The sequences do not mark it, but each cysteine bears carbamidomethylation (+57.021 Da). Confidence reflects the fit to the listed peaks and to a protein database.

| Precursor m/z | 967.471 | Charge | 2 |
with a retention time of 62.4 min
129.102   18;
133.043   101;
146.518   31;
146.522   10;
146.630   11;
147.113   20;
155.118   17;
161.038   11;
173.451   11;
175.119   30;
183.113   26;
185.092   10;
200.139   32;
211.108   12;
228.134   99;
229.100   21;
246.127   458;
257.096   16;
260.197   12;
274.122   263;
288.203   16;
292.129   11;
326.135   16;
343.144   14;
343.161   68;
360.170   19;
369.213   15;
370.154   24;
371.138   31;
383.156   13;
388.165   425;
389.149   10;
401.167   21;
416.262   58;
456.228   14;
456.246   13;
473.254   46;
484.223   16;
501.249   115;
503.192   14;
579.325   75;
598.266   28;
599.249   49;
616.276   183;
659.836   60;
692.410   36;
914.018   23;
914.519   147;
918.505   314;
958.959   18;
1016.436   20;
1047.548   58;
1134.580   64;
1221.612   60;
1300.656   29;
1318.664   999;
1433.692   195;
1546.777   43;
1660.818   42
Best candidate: CINLDPSSEPEIYGAIR, probability 99%
Matched intensity: 90% | Protein: Phosphoenolpyruvate carboxykinase (ATP) (pckA, A0AA86AKD5) | Protein's organism: Sulfurospirillum multivorans
Interpreted peaks:
ion	m/z
a1	133.043
y1	175.119
internal PS	185.092
internal IN-CO	200.139
internal IN	228.134
a2	246.127
b2	274.122
y2	288.203
internal YGA	292.129
internal NLD	343.161
a3	360.170
b3-H2O	370.154
b3-NH3	371.138
b3	388.165
internal PSSE	401.167
y4	416.262
internal INLD	456.246
a4	473.254
b4-NH3	484.223
b4	501.249
y5	579.325
b5-H2O	598.266
b5-NH3	599.249
b5	616.276
y12++	659.836
y6	692.410
y8	918.505
precursor-NH3++	958.959
b9	1016.436
y9	1047.548
y10	1134.580
y11	1221.612
y12-H2O	1300.656
y12	1318.664
y13	1433.692
y14	1546.777
y15	1660.818

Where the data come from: The study covers Sulfurospirillum multivorans and Sulfurospirillum cavolei NBRC 109482. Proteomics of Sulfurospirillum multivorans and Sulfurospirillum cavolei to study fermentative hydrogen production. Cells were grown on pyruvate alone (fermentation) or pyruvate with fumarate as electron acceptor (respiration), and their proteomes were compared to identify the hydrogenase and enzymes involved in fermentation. Recorded for this sample: material: cells; extract: crude extract, short SDS gel cleanup. Digestion: trypsin. Setup: Orbitrap Fusion, HCD.